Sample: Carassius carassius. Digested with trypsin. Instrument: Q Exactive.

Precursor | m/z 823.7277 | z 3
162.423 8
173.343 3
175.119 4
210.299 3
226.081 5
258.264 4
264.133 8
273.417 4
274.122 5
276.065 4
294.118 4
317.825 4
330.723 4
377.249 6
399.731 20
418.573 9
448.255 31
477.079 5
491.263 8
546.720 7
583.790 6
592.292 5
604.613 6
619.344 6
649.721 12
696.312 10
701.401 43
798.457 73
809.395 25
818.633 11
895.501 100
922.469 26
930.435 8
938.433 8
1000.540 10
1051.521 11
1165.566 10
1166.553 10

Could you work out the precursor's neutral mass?
2468.161 Da, found by subtracting 1.00728 from the m/z and multiplying the difference by 3.

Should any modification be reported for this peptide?
Yes, the peptide carries carbamidomethylation on C2, phosphorylation on S13 and carbamidomethylation on C18.

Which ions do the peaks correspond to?
491.263: y4
701.401: y6
798.457: y7
399.731: y7(2+)
895.501: y8
448.255: y8(2+)
274.122: b2
696.312: b6
809.395: b7
1051.521: b9
1165.566: b10
276.065: int(C[+57.0215]D)

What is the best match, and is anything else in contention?
LC[+57.0215]DVAHLLENQNS[+79.9663]PPPIC[+57.0215]LAK - confident

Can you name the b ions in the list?
b2, b6, b7, b9 and b10.

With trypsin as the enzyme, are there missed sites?
No missed sites.

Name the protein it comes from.
Protein phosphatase 1H-like (LOC113050287, A0A6P6KAG9, Carassius auratus), residues 162 to 182.

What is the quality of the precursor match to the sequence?
Calculated m/z 823.7270 implies an error of +0.8 ppm.